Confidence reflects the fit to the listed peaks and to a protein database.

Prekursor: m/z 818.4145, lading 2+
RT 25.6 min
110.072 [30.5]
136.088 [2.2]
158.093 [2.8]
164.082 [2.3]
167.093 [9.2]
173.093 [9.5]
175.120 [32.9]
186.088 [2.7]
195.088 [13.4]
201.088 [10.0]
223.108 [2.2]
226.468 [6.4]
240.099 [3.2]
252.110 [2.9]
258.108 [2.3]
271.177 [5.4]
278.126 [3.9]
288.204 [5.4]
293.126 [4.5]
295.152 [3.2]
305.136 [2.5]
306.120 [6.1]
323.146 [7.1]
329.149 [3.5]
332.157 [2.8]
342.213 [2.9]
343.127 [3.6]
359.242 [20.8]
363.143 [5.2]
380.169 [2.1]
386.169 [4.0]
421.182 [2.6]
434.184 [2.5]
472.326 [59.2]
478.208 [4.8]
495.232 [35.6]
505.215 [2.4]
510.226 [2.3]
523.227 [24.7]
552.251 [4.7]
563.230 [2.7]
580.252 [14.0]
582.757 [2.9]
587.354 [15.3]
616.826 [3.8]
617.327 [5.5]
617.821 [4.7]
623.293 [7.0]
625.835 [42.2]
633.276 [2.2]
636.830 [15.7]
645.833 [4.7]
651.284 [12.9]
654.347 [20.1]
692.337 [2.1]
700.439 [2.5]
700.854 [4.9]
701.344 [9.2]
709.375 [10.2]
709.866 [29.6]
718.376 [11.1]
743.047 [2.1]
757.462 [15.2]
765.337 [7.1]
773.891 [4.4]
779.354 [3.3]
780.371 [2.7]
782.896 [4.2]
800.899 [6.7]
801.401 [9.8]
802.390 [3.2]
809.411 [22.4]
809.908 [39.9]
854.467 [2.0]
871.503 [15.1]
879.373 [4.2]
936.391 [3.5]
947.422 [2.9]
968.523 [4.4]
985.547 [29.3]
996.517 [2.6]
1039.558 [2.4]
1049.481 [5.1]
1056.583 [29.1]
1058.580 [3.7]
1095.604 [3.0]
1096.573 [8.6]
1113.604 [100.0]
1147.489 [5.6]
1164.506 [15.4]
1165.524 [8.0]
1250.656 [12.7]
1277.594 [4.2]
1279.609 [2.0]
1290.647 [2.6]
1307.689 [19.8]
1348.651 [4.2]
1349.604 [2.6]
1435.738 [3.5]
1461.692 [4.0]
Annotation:
- y11, 1113.604
- y4, 472.326
- y12 2+, 625.835
- prec-NH3 2+, 809.908
- a5, 495.232
- y1, 175.120
- immonium H, 110.072
- y14-NH3 2+, 709.866
- y9, 985.547
- y10, 1056.583
- b5, 523.227
- prec-H2O 2+, 809.411
- y3, 359.242
- y13 2+, 654.347
- y13, 1307.689
- b12, 1164.506
- y5, 587.354
- y7, 757.462
- y8, 871.503
- b6, 580.252
- int(GH), 195.088
- b7, 651.284
- y12, 1250.656
- y14 2+, 718.376
- y14-H2O 2+, 709.375
- b2, 201.088
- a2, 173.093
- int(GH-CO), 167.093
- y11-NH3, 1096.573
- int(QGH), 323.146
- b8, 765.337
- a7, 623.293
- b12-NH3, 1147.489
- y12-NH3 2+, 617.327
- y2-NH3, 271.177
- y2, 288.204
- b11, 1049.481
- a6, 552.251
- y13-NH3 2+, 645.833
- y9-NH3, 968.523
- y15-H2O 2+, 773.891
- b9, 879.373
- y15 2+, 782.896
- b13, 1277.594
- b4, 386.169
- y12-H2O 2+, 616.826
- b10, 936.391
- y14, 1435.738
- b3, 329.149
- int(EQ-H2O), 240.099
- y11-H2O, 1095.604
- int(GHG), 252.110
- b12 2+, 582.757
- y3-NH3, 342.213
- y1-NH3, 158.093
- int(QG), 186.088
- y13-NH3, 1290.647
- y6, 700.439
- y10-NH3, 1039.558
- b5-H2O, 505.215
- int(EQ), 258.108
- b7-H2O, 633.276
- int(QGHG), 380.169
Suggested sequence: AEQGHGANNGIDIAIR
Assignment confidence: 0.99
Mods: none
Molecular formula: C67H110N24O24
Error: +1.2 ppm
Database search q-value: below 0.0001
Measured neutral mass: 1634.814 Da
Stretches of unproven order: none

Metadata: The peptides come from proteins digested with trypsin. The peptide ions were fragmented by HCD.